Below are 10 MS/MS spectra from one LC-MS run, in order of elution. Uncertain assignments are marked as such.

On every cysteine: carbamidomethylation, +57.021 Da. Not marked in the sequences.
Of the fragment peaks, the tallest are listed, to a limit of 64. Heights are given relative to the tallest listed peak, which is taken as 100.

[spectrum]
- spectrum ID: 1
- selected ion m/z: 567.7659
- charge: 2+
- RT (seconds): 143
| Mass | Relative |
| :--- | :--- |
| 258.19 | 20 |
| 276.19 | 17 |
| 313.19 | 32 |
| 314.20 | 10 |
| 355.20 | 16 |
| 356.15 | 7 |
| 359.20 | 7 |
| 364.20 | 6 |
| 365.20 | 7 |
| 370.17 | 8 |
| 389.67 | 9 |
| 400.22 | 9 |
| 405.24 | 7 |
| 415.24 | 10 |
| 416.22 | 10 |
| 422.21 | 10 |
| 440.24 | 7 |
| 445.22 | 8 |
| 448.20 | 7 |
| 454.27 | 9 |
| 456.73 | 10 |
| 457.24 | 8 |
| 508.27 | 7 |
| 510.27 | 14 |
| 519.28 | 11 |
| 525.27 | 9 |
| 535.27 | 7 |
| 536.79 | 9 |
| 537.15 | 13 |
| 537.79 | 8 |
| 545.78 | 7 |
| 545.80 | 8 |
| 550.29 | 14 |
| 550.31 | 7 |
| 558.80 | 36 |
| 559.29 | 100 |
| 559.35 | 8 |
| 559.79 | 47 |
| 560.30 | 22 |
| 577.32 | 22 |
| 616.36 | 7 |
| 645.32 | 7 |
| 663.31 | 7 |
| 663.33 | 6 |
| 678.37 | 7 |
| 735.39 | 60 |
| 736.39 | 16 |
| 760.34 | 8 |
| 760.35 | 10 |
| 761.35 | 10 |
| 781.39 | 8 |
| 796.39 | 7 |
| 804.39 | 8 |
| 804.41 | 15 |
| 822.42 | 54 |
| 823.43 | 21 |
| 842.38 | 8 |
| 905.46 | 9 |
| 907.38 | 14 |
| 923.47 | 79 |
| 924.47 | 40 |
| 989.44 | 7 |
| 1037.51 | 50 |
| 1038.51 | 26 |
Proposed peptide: PNTSGTSDVEK
Assignment confidence: almost certain, 99%
Chemical formula: C45H75N13O21 | Residues the ladder does not order: E10-K11
Interpreted peaks:
258.19	y2-18
276.19	y2
313.19	b3
359.20	y7-18^2
400.22	b4
440.24	b5-17
457.24	b5
519.28	y10^2
558.80	p-18^2
577.32	y5
645.32	b7
678.37	y6
735.39	y7
736.39	y7+i
760.35	b8
804.41	y8-18
822.42	y8
823.43	y8+i
842.38	b9-17
905.46	y9-18
923.47	y9
924.47	y9+i
1037.51	y10
1038.51	y10+i

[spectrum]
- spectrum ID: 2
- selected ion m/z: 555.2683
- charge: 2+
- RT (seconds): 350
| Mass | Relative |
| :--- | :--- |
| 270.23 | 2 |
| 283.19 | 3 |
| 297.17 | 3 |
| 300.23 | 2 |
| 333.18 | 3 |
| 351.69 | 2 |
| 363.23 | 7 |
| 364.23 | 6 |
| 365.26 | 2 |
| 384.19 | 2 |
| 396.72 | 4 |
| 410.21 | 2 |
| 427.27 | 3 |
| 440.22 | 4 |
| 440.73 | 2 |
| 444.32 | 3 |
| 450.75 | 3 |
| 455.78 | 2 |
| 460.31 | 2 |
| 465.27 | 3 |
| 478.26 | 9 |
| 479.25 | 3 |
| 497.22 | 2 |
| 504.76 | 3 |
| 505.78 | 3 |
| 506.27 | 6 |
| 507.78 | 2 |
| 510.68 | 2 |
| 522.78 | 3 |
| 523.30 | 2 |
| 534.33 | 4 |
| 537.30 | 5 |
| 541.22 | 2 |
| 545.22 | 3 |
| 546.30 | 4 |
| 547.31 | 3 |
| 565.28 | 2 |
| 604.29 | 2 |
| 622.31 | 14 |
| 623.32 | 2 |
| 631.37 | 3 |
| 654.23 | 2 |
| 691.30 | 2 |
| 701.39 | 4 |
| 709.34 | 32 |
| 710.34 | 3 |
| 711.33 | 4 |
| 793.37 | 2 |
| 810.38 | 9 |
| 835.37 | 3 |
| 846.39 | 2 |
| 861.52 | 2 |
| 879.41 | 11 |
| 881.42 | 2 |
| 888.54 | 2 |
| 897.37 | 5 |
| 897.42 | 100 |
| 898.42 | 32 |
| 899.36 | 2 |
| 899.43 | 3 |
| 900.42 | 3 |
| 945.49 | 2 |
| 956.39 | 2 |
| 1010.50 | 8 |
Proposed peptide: VISTSGSN[+0.9840]SEK
Assignment confidence: highly likely, 95%
Chemical formula: C44H76N12O21 | Residues the ladder does not order: S9-K11
Interpreted peaks:
300.23	b3
363.23	y3
478.26	y4
479.25	y4+i
546.30	p-18^2
565.28	y5
622.31	y6
623.32	y6+i
709.34	y7
710.34	y7+i
810.38	y8
879.41	y9-18
897.42	y9
898.42	y9+i
945.49	b10-18
1010.50	y10

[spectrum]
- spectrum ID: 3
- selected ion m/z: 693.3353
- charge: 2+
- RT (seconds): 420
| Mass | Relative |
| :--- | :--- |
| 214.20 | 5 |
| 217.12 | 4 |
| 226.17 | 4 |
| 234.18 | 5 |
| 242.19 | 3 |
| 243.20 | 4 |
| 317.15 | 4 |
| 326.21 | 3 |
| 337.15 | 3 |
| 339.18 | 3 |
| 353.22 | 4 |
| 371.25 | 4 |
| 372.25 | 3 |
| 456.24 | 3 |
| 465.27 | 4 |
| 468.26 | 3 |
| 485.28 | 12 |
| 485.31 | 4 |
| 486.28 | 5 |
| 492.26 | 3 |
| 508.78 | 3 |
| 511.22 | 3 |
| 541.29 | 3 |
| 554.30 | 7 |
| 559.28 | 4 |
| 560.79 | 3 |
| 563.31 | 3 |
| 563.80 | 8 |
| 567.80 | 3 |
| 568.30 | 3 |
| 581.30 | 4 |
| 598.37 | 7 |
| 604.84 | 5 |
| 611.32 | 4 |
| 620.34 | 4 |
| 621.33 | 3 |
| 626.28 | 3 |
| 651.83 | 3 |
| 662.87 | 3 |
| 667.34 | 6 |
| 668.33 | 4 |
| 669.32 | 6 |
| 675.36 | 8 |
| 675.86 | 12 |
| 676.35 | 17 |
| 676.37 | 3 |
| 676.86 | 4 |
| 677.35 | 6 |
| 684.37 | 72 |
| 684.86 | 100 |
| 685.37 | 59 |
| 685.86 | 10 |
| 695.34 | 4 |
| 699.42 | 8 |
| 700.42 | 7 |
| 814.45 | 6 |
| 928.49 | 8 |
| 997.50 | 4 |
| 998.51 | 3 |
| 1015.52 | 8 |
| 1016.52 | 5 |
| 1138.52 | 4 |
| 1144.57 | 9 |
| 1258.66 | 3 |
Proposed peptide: QLESNDTINHSK
Assignment confidence: almost certain, 99%
Chemical formula: C56H92N18O23 | Specificity: one end was not made by the enzyme | Residues the ladder does not order: Q1-L2, E3-S4, N9-H10, S11-K12
Interpreted peaks:
214.20	a2
217.12	y2-17
234.18	y2
242.19	b2
468.26	y4-17
485.28	y4
554.30	b5-18
563.80	y10-18^2
581.30	y5-17
598.37	y5
669.32	b6-18
684.37	p-18^2
699.42	y6
814.45	y7
928.49	y8
1015.52	y9 or b9
1144.57	y10

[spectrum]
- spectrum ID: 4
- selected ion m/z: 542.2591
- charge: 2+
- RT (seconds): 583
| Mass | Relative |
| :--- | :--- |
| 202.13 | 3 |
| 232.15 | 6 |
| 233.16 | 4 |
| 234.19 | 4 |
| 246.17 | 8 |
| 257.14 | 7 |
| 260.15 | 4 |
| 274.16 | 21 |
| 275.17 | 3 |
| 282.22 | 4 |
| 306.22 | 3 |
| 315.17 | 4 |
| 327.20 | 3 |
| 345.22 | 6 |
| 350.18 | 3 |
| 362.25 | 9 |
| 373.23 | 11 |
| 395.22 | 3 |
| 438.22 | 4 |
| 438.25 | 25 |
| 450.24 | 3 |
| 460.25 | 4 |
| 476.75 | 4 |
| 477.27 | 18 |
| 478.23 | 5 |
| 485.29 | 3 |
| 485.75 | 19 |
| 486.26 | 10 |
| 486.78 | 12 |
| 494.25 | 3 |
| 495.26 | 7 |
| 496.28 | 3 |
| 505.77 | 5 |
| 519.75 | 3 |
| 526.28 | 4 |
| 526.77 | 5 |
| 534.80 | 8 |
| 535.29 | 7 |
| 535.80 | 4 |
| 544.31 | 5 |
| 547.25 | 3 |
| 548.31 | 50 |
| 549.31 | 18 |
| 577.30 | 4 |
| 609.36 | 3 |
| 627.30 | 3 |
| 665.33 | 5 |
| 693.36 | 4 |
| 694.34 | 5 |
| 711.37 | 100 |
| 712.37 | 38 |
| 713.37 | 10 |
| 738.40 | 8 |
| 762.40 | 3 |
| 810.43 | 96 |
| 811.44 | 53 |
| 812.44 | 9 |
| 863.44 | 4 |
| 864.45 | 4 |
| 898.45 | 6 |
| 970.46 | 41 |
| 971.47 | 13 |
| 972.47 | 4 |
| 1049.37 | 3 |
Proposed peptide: ICVYADQSK
Assignment confidence: almost certain, 99%
Chemical formula: C46H74N12O16S | Specificity: one end was not made by the enzyme | Residues the ladder does not order: S8-K9
Interpreted peaks:
234.19	y2
246.17	a2
274.16	b2
362.25	y3
373.23	b3
460.25	y4-17
477.27	y4
478.23	y4+i
485.75	y8^2
548.31	y5
549.31	y5+i
693.36	y6-18
711.37	y6
712.37	y6+i
810.43	y7
811.44	y7+i
970.46	y8
971.47	y8+i

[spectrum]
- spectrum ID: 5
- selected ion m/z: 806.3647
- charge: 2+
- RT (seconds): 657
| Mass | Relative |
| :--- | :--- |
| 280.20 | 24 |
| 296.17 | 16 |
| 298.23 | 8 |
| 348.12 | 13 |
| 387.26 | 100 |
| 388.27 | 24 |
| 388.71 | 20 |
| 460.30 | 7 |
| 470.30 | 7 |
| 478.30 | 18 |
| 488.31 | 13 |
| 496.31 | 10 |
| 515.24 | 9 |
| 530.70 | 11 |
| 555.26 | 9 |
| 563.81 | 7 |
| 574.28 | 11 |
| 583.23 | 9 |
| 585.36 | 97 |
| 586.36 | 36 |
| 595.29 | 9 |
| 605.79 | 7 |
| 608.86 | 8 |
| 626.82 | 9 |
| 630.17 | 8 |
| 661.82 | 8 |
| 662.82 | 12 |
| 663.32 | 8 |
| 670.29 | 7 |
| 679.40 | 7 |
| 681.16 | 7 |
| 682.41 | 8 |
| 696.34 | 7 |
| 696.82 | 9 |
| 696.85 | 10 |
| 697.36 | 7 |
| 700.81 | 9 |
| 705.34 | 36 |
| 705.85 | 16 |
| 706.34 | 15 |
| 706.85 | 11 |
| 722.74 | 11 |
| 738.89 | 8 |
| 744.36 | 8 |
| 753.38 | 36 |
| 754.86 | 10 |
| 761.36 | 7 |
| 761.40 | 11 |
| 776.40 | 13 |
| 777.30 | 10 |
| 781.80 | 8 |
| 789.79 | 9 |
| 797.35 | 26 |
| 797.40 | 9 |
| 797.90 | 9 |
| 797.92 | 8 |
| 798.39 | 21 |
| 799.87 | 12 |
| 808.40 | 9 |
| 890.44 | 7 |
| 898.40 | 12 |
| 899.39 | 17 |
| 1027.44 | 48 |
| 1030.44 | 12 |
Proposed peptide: NTDHSNQTEPTPSLA
Assignment confidence: almost certain, 99%
Chemical formula: C65H102N20O28 | Specificity: one end was not made by the enzyme | Residues the ladder does not order: N1-S5, N6-T8, P12-S13, L14-A15
Interpreted peaks:
387.26	y4
388.27	y4+i
470.30	y5-18
488.31	y5
555.26	b5
585.36	y6
586.36	y6+i
696.34	y7-18
705.34	b13^2
898.40	b8
1027.44	b9

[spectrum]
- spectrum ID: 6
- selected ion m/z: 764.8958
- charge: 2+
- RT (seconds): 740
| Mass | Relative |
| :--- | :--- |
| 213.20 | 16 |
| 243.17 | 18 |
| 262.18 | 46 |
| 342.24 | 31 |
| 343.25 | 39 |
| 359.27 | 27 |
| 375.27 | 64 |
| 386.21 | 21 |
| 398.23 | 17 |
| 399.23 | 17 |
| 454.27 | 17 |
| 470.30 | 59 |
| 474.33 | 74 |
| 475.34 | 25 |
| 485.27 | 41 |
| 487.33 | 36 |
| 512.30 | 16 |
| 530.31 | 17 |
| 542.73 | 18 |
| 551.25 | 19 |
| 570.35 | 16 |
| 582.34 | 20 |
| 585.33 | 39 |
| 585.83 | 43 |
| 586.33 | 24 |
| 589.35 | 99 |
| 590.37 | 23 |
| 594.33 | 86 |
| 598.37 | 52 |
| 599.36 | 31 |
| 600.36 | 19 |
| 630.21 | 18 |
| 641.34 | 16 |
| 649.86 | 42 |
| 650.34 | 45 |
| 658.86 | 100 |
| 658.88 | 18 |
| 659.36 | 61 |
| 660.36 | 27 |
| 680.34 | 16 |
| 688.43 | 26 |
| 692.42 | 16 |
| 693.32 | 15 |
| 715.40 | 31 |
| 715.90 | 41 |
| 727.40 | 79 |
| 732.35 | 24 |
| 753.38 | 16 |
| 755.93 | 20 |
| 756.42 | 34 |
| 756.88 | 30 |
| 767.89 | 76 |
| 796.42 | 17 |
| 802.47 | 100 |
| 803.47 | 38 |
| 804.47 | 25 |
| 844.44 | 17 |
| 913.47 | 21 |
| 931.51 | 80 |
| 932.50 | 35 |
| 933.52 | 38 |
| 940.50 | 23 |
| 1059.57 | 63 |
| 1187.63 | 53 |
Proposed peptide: VIEQQENVDVIDK
Assignment confidence: almost certain, 99%
Chemical formula: C65H109N17O25 | Specificity: one end was not made by the enzyme | Residues the ladder does not order: D12-K13
Interpreted peaks:
213.20	b2
262.18	y2
342.24	b3
375.27	y3
470.30	b4
474.33	y4
475.34	y4+i
530.31	y9^2
570.35	a5
589.35	y5
590.37	y5+i
594.33	y10^2
598.37	b5
658.86	y11^2
688.43	y6
715.40	y12^2
727.40	b6
755.93	p-18^2
802.47	y7
803.47	y7+i
913.47	y8-18
931.51	y8
932.50	y8+i
940.50	b8
1059.57	y9
1187.63	y10

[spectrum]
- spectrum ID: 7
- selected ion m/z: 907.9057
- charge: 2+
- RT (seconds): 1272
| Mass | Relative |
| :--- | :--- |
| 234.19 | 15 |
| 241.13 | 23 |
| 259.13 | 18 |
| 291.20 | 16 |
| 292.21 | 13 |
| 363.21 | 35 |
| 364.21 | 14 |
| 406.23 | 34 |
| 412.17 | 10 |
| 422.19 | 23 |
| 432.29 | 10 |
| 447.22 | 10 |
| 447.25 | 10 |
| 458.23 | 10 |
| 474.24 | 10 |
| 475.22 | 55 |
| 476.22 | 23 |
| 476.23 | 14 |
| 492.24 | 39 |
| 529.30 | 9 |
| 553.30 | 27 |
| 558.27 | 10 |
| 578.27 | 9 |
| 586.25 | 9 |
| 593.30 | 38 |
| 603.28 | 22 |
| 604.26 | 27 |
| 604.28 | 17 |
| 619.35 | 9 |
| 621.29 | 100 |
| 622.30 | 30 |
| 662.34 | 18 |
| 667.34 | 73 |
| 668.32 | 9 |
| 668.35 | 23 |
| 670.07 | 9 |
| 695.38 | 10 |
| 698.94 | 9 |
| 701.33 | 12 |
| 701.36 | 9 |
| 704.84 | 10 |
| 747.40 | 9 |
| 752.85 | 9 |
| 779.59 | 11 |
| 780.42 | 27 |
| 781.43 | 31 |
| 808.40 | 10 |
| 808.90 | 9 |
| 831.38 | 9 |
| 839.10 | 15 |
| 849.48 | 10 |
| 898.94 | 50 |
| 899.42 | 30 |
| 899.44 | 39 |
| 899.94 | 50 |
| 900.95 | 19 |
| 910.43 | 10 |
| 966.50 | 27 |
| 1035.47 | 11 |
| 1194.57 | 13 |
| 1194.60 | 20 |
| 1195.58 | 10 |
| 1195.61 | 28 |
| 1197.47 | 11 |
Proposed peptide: QAYEEPMWLNFN[+0.9840]GSK
Assignment confidence: highly likely, 95%
Chemical formula: C82H115N19O26S | Residues the ladder does not order: Q1-A2, P6-M7, S14-K15
Interpreted peaks:
234.19	y2
291.20	y3
363.21	b3
406.23	y4
474.24	b4-18
475.22	b4-17
476.22	b4-17+i
492.24	b4
553.30	y5
593.30	a5
603.28	b5-18
604.26	b5-17
621.29	b5
622.30	b5+i
662.34	y11^2
667.34	y6
668.32	y6+i
701.33	b6-17
780.42	y7
808.40	y13^2
831.38	b7-18
849.48	b7
898.94	p-18^2
966.50	y8
1035.47	b8
1194.60	y10
1195.58	y10+i

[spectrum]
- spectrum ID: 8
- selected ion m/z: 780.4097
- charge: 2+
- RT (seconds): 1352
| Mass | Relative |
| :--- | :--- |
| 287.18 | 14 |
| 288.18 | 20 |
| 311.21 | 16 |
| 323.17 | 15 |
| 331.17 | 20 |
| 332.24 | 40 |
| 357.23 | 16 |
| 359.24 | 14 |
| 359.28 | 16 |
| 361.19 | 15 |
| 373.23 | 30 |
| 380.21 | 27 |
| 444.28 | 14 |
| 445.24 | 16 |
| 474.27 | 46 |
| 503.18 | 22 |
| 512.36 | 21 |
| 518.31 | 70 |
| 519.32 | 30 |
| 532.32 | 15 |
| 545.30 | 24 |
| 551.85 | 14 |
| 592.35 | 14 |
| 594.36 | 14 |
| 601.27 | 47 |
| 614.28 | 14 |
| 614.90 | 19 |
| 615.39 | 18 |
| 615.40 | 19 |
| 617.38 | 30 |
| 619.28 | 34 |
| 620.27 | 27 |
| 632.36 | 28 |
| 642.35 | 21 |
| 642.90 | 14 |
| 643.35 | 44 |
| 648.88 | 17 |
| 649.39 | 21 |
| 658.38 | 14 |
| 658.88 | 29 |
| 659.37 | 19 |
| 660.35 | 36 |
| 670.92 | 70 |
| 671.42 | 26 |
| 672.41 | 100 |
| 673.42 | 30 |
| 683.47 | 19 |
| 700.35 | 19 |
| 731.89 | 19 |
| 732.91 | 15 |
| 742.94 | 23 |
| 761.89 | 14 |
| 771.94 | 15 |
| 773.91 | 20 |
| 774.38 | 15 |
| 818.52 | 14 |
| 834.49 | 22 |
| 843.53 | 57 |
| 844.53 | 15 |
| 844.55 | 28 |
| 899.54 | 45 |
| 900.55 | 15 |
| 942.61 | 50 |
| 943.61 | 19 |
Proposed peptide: MLQTWGGIPSMLPK as its M+1 isotope
Assignment confidence: about even, 40%
Interpreted peaks:
357.23	y3
373.23	b3
474.27	b4
632.36	a5
642.35	b5-18
643.35	b5-17
660.35	b5
672.41	y6
673.42	y6+i
700.35	b6-17
774.38	b7
899.54	y9
900.55	y9+i

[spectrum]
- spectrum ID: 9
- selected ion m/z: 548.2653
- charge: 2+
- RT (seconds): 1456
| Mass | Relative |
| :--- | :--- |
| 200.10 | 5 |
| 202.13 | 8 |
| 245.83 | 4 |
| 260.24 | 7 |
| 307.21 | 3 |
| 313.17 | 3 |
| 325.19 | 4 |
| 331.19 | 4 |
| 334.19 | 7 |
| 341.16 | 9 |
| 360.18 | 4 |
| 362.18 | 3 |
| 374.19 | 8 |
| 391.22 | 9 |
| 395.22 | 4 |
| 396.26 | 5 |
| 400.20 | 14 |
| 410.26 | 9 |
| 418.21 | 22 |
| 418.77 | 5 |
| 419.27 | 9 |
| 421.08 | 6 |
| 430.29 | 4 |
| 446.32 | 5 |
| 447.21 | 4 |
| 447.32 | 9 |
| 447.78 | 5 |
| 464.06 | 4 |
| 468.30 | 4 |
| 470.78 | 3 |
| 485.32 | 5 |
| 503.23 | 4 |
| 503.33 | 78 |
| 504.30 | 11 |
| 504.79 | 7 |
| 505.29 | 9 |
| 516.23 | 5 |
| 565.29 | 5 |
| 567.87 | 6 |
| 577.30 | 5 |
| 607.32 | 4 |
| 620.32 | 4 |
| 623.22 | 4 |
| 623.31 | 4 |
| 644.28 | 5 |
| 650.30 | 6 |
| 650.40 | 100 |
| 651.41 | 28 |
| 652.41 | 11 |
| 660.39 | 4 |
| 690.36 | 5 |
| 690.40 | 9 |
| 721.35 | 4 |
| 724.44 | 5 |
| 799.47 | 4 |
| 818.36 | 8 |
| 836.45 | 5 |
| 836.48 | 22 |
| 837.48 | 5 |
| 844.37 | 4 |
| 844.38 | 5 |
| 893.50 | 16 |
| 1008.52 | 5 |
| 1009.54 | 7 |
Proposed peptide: SN[+0.9840]GWFGWLK
Assignment confidence: highly likely, 95%
Chemical formula: C54H70N12O13 | Residues the ladder does not order: L8-K9
Interpreted peaks:
260.24	y2
418.21	a4
446.32	y3
447.32	y7^2
485.32	y4-18
503.33	y4
504.30	y4+i
504.79	y8^2
565.29	a5
650.30	b6
650.40	y5
651.41	y5+i
818.36	b7-18
836.48	y6
837.48	y6+i
893.50	y7
1008.52	y8

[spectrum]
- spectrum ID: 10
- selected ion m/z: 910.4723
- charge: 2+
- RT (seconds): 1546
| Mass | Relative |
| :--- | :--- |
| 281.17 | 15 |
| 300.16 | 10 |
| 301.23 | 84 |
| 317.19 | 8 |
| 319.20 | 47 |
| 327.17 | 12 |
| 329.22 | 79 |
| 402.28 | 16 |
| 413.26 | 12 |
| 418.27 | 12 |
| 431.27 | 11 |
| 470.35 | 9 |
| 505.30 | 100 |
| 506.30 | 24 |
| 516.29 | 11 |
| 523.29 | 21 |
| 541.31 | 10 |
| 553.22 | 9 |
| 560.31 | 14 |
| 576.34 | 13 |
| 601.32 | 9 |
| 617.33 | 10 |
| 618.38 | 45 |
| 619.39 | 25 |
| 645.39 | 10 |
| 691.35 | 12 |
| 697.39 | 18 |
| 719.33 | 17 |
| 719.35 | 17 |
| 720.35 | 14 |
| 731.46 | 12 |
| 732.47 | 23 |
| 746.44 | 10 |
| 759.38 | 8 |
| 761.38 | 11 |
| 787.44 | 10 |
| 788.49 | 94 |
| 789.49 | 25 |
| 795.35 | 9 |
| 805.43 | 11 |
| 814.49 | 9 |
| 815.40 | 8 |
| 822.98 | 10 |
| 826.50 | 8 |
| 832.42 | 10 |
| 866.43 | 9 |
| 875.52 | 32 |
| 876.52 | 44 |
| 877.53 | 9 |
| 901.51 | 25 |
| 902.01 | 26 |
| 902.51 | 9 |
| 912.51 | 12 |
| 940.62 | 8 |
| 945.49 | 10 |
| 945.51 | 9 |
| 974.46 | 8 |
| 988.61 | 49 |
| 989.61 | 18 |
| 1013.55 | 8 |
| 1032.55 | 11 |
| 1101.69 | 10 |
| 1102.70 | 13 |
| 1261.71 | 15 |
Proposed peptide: GTGITECILSGLLSVDGK
Assignment confidence: almost certain, 99%
Chemical formula: C77H134N20O28S | Specificity: one end was not made by the enzyme | Residues the ladder does not order: G1-I4, T5-E6, D16-K18
Interpreted peaks:
301.23	a4 or y3-18
319.20	y3
329.22	b4
402.28	a5
418.27	y4
505.30	y5
506.30	y5+i
541.31	b6-18
601.32	y6-17
618.38	y6
691.35	a7
719.33	b7
731.46	y7
746.44	y14^2
788.49	y8
789.49	y8+i
814.49	b8-18
832.42	b8
875.52	y9
901.51	p-18^2
945.49	b9
988.61	y10
989.61	y10+i
1032.55	b10
1101.69	y11
1261.71	y12

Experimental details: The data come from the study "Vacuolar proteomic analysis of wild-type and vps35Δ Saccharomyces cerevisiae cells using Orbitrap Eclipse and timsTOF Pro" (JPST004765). Sample species: Saccharomyces cerevisiae. Recorded for this sample: strain: BY4741; material: isolated vacuoles; genotype: vps35 deletion; time: stationary phase. For digestion, trypsin was used. MS2 resolution: low (0.5 m/z tolerance).